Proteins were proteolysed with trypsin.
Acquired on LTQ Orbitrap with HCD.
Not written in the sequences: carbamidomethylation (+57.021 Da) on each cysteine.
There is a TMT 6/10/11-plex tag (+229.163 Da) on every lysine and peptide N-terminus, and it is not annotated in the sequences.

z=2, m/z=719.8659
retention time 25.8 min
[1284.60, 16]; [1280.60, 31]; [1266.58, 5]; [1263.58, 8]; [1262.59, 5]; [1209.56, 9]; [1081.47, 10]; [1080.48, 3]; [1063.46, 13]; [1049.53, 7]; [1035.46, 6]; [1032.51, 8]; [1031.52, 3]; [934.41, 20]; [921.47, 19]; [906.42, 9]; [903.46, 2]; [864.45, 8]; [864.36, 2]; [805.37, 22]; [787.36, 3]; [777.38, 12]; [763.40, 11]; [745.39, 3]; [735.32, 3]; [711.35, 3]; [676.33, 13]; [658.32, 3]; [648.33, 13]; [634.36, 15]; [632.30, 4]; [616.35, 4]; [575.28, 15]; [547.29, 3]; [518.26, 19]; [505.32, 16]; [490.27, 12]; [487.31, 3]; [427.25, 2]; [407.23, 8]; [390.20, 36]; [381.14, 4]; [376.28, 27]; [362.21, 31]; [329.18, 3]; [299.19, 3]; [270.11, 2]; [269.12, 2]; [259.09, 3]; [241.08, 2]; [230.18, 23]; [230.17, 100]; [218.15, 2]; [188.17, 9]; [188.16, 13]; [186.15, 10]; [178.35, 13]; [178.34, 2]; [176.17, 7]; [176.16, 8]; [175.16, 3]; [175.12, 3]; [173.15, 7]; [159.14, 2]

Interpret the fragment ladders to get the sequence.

Precursor neutral mass is 1437.717 Da (m/z 719.8659, charge state 2+).

y series, read from the C-terminus, beginning at water plus a proton (19.018):
y1 376.28: +357.26 = K(+229.16)
y2 505.32: +129.04 = E
y3 634.36: +129.04 = E
y4 763.40: +129.04 = E
y5 864.45: +101.05 = T
y6 921.47: +57.02 = G
y7 1049.53: +128.06 = Q
End of the y ladder to MH+: 389.19 = C(+57.02) with the terminal +229.16

b ladder, starting at 1.007 for a proton, read from the N-terminus:
b1 390.20: +389.19 = C(+57.02) with the terminal +229.16
b2 518.26: +128.06 = Q
b3 575.28: +57.02 = G
b4 676.33: +101.05 = T
b5 805.37: +129.04 = E
b6 934.41: +129.04 = E
b7 1063.46: +129.05 = E
How far from the last b ion to MH+ minus water? 357.25 = K(+229.16)

We match the spectrum to CQGTEEEK, calculated mass 1437.718 Da.

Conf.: 99%
Ions assigned: {"230.17": "intact tag", "241.08": "EE-H2O internal", "259.09": "EE internal", "362.21": "a1", "376.28": "y1", "390.20": "b1", "487.31": "y2-H2O", "490.27": "a2", "505.32": "y2", "518.26": "b2", "547.29": "a3", "575.28": "b3", "616.35": "y3-H2O", "634.36": "y3", "648.33": "a4", "658.32": "b4-H2O", "676.33": "b4", "711.35": "parent-NH3^2+", "745.39": "y4-H2O", "763.40": "y4", "777.38": "a5", "787.36": "b5-H2O", "805.37": "b5", "864.45": "y5", "903.46": "y6-H2O", "906.42": "a6", "921.47": "y6", "934.41": "b6", "1031.52": "y7-H2O", "1032.51": "y7-NH3", "1035.46": "a7", "1049.53": "y7", "1063.46": "b7"}